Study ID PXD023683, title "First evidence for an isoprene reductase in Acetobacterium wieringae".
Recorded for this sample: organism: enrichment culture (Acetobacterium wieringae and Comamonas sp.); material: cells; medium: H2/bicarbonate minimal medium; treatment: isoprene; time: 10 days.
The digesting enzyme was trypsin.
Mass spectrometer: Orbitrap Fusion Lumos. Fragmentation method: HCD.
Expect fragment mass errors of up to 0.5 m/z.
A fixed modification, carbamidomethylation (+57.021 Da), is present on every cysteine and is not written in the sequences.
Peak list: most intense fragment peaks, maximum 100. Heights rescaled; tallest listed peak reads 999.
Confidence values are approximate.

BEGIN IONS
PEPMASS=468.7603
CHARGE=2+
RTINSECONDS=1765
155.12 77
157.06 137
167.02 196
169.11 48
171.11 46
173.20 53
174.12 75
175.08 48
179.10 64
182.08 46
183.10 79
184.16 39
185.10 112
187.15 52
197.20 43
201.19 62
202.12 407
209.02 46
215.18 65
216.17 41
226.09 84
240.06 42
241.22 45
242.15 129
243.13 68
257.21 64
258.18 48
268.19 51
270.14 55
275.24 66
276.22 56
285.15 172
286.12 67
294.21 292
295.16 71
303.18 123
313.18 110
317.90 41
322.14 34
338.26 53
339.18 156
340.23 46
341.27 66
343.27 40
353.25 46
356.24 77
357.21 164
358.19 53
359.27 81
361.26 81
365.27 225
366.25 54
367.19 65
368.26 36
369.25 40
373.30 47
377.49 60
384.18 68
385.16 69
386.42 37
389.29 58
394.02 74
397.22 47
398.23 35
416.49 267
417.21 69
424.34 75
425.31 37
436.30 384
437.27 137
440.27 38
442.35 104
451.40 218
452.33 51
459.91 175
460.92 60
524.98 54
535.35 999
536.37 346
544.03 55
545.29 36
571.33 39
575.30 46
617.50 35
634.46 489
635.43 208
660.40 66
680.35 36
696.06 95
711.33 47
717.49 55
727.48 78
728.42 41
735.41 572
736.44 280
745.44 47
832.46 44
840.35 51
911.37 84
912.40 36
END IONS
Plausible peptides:
1) SNTVVAAFK (confidence 0.99)
Molecular formula: C42H69N11O13
Theoretical neutral mass: 935.5076 Da
Matched intensity: 51%
Measured neutral mass: 935.506 Da
Order not shown by the fragments: S1-N2, F8-K9
Fragment ions:
535.35	y5
735.41	y7
634.46	y6
202.12	b2
436.30	y4
536.37	y5 isotope
294.21	y2
736.44	y7 isotope
365.27	y3
635.43	y6 isotope
459.91	parent-H2O++
285.15	b3-H2O
437.27	y4 isotope
303.18	b3
185.10	b2-NH3
359.27	y7-H2O++
174.12	a2
385.16	b4-NH3
384.18	b4-H2O
275.24	a3
717.49	y7-H2O
366.25	y3 isotope
832.46	y8-NH3